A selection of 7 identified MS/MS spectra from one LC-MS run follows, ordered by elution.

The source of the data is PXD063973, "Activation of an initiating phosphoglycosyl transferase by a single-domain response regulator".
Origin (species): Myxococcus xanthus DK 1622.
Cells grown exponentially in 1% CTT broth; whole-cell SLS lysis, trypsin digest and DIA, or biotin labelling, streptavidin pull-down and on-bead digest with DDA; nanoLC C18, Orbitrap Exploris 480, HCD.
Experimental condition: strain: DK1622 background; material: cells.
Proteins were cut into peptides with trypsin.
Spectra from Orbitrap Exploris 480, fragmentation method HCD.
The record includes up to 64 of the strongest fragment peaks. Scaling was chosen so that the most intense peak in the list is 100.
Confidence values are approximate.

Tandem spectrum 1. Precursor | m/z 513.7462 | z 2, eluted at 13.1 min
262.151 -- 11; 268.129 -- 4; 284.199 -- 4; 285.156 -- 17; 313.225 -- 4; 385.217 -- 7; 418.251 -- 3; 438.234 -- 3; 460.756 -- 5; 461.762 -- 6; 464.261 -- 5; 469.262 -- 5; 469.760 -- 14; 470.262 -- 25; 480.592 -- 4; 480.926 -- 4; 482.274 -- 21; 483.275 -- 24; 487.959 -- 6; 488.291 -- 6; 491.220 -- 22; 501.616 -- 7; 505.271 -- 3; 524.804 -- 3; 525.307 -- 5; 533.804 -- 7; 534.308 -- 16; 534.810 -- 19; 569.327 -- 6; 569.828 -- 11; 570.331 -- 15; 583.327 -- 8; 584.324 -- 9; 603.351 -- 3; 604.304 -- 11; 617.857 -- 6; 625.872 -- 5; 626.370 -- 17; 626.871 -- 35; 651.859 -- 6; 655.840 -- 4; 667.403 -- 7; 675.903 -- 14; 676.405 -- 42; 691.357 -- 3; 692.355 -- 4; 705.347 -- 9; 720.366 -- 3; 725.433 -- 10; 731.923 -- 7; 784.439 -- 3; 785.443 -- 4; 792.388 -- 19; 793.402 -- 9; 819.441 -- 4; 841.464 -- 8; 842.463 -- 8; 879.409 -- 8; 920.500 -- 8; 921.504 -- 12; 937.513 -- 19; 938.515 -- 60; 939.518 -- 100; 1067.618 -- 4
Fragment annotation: {"262.151": "y2 +SR", "491.220": "y5 +GGD", "604.304": "y6 +I", "705.347": "y7 +T", "792.388": "y8 +S", "879.409": "y9 +S"}
Best match: FSSTIGGDSR (confidence 90%)
Mass error: +0.1 ppm; Explained intensity: 10%; Backbone bonds with an ion: 6 of 9

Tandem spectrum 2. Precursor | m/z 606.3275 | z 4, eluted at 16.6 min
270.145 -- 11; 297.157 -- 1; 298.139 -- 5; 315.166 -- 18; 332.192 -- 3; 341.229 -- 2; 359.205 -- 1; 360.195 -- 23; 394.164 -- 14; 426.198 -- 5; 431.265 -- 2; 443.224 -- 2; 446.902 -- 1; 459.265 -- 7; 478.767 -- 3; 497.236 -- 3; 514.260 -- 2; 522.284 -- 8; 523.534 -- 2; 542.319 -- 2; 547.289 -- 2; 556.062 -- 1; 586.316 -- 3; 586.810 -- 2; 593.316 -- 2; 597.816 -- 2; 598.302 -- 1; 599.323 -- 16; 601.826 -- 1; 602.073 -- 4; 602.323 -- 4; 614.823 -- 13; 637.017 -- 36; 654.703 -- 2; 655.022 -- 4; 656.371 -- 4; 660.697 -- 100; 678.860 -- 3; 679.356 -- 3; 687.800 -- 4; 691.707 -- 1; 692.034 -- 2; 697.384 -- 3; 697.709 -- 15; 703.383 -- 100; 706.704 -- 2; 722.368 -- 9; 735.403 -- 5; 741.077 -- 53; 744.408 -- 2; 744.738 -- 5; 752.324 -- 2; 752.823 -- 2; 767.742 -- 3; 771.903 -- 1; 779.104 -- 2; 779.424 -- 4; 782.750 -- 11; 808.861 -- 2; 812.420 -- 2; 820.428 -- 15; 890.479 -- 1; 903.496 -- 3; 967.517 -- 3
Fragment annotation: {"656.371": "y6", "478.767": "y9++ +GSR", "522.284": "y10++ +S", "586.316": "y11++ +Q", "614.823": "y12++ +G", "678.860": "y13++ +Q", "722.368": "y14++ +S", "771.903": "y15++ +V", "820.428": "y16++ +P", "547.289": "y16+++", "599.323": "y17+++ +R", "637.017": "y18+++ +L", "660.697": "y19+++ +A", "703.383": "y20+++ +Q", "741.077": "y21+++ +L", "556.062": "y21++++", "315.166": "b3 +SNL", "443.224": "b4 +Q", "514.260": "b5 +A", "297.157": "b3-H2O", "298.139": "b3-NH3", "426.198": "b4-NH3", "497.236": "b5-NH3", "601.826": "parent-H2O++++", "602.073": "parent-NH3++++", "341.229": "internal-ALR", "602.323": "parent-NH3++++ isotope", "679.356": "y13++ isotope"}
Best match: SNLQALRPVSQGQSGSRPAAIER (confidence 99%)
Mass error: -1.1 ppm; Explained intensity: 73%; Backbone bonds with an ion: 14 of 22

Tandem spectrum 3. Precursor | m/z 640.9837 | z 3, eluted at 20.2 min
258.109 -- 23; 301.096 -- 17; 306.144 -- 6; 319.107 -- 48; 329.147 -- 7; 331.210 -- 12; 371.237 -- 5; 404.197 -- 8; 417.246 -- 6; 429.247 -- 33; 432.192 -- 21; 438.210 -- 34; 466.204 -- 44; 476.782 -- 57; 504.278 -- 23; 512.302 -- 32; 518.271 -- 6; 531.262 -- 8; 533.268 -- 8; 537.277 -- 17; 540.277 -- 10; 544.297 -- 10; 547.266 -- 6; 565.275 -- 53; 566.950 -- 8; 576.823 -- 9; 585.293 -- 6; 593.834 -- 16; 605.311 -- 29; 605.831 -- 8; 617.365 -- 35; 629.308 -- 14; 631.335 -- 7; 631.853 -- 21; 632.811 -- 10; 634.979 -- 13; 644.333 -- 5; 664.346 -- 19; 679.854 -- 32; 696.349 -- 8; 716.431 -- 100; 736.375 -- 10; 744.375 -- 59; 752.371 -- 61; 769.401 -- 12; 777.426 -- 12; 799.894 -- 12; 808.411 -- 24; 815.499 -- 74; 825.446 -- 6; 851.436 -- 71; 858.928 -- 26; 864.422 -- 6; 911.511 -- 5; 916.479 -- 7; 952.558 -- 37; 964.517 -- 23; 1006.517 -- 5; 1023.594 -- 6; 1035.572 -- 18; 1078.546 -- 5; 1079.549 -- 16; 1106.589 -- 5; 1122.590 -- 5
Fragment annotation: {"331.210": "y3 +GVR", "544.297": "y10++", "593.834": "y11++ +V", "679.854": "y13++ +GD", "744.375": "y14++ +E", "808.411": "y15++ +Q", "858.928": "y16++ +T", "306.144": "b3 +GFT", "799.894": "y15-NH3++", "629.308": "b12-H2O++", "634.979": "parent-H2O+++"}
Best match: GFTQEGDVALRTEADGVR (confidence 90%)
Mass error: -2.3 ppm; Explained intensity: 17%; Backbone bonds with an ion: 7 of 17
Probably mixed in: AGEAHVVLSLER, charge 2, m/z 640.85; its peaks: b3 258.109, b4 329.147, y3 417.246, b5 466.204, y4 504.278, b6 565.275, y5 617.365, b7 664.346, y6 716.431, b8 777.426, y7 815.499, y8 952.558, y9 1023.594, b11 1106.589

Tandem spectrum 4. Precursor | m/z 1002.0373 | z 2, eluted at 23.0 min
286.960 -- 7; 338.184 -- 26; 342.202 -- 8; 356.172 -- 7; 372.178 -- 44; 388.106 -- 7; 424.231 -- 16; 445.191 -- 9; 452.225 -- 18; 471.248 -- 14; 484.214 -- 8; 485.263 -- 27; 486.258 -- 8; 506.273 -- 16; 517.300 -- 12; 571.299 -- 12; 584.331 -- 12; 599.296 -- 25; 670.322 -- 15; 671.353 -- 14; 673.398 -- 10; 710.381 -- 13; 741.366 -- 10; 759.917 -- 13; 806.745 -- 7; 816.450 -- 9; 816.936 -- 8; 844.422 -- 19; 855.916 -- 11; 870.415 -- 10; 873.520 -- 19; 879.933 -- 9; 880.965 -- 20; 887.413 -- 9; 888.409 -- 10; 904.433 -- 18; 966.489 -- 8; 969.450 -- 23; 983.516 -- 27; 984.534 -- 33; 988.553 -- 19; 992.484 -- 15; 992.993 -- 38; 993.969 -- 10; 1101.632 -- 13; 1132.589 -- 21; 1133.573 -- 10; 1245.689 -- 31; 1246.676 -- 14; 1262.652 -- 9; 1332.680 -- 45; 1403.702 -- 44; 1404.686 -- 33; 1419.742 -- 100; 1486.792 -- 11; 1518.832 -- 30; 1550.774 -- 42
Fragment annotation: {"517.300": "y5", "673.398": "y6 +R", "873.520": "y8 +SI", "988.553": "y9 +D", "1101.632": "y10 +I", "1245.689": "y12 +GS", "1419.742": "y14 +SS", "710.381": "y14++", "1518.832": "y15 +V", "759.917": "y15++", "816.450": "y16++ +L", "880.965": "y17++ +E", "372.178": "b3 +IEE", "485.263": "b4 +L", "584.331": "b5 +V", "671.353": "b6 +S", "1486.792": "b14", "486.258": "y9-NH3++", "342.202": "internal-ELV", "471.248": "internal-EELV"}
Best match: IEELVSSGSIDSIRPTATK (confidence 99%)
Mass error: +0.9 ppm; Explained intensity: 40%; Backbone bonds with an ion: 11 of 18
Probably mixed in: SGVAHFAAENEQAAIVMTR, charge 2, m/z 1001.49; its peaks: b5 452.225, b6 599.296, b8 741.366, b9 870.415, y10 1132.589, y13 1403.702, y14 1550.774

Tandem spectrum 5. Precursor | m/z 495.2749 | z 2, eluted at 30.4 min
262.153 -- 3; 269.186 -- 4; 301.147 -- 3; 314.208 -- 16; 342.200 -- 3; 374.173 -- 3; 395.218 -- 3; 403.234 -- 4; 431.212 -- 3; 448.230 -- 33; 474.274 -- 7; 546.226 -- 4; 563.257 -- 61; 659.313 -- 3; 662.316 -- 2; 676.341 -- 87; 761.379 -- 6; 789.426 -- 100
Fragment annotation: {"262.153": "y2 +SR", "448.230": "y3 +W", "563.257": "y4 +D", "676.341": "y5 +L", "789.426": "y6 +L", "395.218": "y6++", "314.208": "b3 +SLL", "546.226": "y4-NH3", "659.313": "y5-NH3", "342.200": "internal-LLD"}
Best match: SLLLDWSR (confidence 99%)
Mass error: +1.1 ppm; Explained intensity: 91%; Backbone bonds with an ion: 5 of 7

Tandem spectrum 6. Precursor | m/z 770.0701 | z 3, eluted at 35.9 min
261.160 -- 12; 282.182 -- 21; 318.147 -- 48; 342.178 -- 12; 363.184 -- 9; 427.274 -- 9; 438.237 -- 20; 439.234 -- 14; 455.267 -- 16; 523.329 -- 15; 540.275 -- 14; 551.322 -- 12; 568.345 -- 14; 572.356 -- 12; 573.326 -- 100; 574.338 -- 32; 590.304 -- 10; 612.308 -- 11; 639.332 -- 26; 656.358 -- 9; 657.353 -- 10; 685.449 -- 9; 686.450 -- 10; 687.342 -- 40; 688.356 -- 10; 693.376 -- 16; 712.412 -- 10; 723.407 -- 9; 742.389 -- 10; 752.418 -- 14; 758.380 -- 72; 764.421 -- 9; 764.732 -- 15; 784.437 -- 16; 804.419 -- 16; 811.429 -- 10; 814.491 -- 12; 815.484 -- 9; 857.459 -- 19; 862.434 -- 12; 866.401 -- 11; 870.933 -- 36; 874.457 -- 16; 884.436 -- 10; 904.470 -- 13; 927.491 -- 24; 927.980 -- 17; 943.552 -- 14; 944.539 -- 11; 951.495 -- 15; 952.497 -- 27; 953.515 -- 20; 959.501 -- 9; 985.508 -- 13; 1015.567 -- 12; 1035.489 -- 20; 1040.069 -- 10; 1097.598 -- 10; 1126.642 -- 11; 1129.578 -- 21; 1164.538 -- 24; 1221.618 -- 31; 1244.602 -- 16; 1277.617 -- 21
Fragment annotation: {"439.234": "y3 +TYR", "540.275": "y4 +T", "687.342": "y5 +F", "758.380": "y6 +A", "857.459": "y7 +V", "985.508": "y8 +Q", "1129.578": "y10 +GS", "1244.602": "y11 +D", "870.933": "y16++", "927.491": "y17++ +L", "1097.598": "y20++ +INI", "342.178": "b4", "455.267": "b5 +I", "568.345": "b6 +L", "862.434": "y16-NH3++", "438.237": "b5-NH3", "551.322": "b6-NH3", "282.182": "internal-LPA"}
Best match: GGINILPALSQDGSQVAFTTYR (confidence 99%)
Mass error: +1.1 ppm; Explained intensity: 33%; Backbone bonds with an ion: 12 of 21

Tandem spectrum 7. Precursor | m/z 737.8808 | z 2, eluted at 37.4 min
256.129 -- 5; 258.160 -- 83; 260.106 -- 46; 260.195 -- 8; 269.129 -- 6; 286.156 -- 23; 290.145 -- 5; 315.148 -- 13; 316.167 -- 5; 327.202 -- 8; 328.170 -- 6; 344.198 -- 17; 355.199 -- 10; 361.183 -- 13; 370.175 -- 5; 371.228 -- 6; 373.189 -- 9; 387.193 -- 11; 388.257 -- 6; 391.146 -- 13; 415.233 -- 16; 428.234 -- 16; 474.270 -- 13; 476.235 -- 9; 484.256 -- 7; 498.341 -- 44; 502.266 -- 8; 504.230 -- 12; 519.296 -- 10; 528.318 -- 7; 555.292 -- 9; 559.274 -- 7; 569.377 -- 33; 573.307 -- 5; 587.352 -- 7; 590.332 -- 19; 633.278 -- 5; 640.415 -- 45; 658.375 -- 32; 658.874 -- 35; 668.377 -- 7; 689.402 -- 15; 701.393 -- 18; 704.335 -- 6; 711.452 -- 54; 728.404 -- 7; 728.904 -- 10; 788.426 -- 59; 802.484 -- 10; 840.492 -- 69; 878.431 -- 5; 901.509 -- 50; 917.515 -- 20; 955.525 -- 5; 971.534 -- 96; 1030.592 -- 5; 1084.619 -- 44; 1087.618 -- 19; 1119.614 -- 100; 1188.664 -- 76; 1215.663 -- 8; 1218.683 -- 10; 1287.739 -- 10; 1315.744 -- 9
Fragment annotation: {"498.341": "y4", "569.377": "y5 +A", "640.415": "y6 +A", "711.452": "y7 +A", "840.492": "y8 +E", "971.534": "y9 +M", "1084.619": "y10 +L", "1215.663": "y11 +M", "260.106": "b3 +GMA", "391.146": "b4 +M", "504.230": "b5 +L", "476.235": "a5", "316.167": "internal-AML"}
Best match: GMAMLMEAAAPLIR (confidence 99%)
Mass error: -2.4 ppm; Explained intensity: 35%; Backbone bonds with an ion: 8 of 13